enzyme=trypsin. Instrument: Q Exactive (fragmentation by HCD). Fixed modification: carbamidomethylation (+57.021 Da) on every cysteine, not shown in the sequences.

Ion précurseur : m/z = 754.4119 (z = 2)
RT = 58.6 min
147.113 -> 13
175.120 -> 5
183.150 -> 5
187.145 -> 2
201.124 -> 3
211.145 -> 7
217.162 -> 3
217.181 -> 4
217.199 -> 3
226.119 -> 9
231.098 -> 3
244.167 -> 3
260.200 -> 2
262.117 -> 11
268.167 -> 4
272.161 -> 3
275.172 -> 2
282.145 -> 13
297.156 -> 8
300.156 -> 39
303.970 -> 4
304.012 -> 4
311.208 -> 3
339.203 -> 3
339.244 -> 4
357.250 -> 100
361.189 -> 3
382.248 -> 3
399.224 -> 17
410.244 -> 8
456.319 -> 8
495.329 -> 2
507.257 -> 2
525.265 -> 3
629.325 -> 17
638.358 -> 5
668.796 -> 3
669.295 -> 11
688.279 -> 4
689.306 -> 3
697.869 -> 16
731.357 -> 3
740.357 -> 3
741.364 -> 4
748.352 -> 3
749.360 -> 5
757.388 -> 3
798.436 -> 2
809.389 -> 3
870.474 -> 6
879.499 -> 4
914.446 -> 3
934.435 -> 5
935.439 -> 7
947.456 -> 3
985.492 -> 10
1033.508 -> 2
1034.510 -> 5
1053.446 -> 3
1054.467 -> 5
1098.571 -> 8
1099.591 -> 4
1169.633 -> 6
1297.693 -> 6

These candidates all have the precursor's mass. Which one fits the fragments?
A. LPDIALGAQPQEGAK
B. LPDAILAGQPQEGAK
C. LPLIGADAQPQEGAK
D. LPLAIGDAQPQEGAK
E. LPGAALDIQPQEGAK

LPGAALDIQPQEGAK, option E.

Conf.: 0.99
Explained peaks: 147.113 -> y1; 183.150 -> a2; 201.124 -> y2-NH3; 211.145 -> b2; 226.119 -> internal PGA; 268.167 -> b3; 275.172 -> y3; 297.156 -> internal PGAA; 300.156 -> internal ALD; 311.208 -> a4; 339.203 -> b4; 382.248 -> a5; 410.244 -> b5; 629.325 -> y6; 638.358 -> b7; 697.869 -> y14^2+; 740.357 -> y7-NH3; 757.388 -> y7; 870.474 -> y8; 879.499 -> b9; 985.492 -> y9; 1098.571 -> y10; 1169.633 -> y11; 1297.693 -> y13